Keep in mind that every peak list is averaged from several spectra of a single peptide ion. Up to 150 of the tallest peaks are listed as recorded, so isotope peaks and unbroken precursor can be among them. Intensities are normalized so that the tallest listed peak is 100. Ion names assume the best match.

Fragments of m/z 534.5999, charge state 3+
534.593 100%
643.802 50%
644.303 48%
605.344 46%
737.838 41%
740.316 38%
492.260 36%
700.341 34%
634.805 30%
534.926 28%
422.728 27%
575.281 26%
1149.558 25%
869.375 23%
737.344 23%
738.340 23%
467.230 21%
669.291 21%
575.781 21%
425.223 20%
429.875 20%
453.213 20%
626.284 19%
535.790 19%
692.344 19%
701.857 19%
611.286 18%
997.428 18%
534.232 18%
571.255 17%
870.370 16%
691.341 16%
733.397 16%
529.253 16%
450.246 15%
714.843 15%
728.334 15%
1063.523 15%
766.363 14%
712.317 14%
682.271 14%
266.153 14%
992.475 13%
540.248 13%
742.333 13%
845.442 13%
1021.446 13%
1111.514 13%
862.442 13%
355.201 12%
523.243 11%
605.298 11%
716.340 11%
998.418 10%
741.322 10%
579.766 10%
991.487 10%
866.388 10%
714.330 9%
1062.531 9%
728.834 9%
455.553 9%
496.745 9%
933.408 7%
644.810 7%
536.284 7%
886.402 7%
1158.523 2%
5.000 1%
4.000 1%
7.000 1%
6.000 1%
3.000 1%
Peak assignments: 355.201 (y3 +AHK), 492.260 (y4 +H), 605.344 (y5 +L), 733.397 (y6 +Q), 862.442 (y7 +E), 991.487 (y8 +E), 1062.531 (y9 +A), 1149.558 (y10 +S), 575.281 (y10++), 643.802 (y11++ +H), 700.341 (y12++ +L), 467.230 (y12+++), 453.213 (b4), 540.248 (b5 +S), 611.286 (b6 +A), 740.316 (b7 +E), 869.375 (b8 +E), 997.428 (b9 +Q), 728.334 (b13++), 266.153 (y2-H2O), 845.442 (y7-NH3), 422.728 (y7-H2O++), 523.243 (y9-NH3++), 634.805 (y11-H2O++), 691.341 (y12-H2O++), 425.223 (a4), 534.593 (precursor+++), 450.246 (int. QLHA), 534.926 (precursor+++ 13C), 575.781 (y10++ 13C), 644.303 (y11++ 13C), 644.810 (y11++ 13C2), 728.834 (b13++ 13C), 741.322 (b7 13C), 870.370 (b8 13C), 998.418 (b9 13C)
Peptide call: AMLHSAEEQLHAHK - 0.99
Mods: none
Chemical formula: C68H108N22O21S
Theoretical neutral mass: 1600.7780 Da
Share of listed intensity explained: 64%

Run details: Source species: Zea mays. Dissociation method: CID.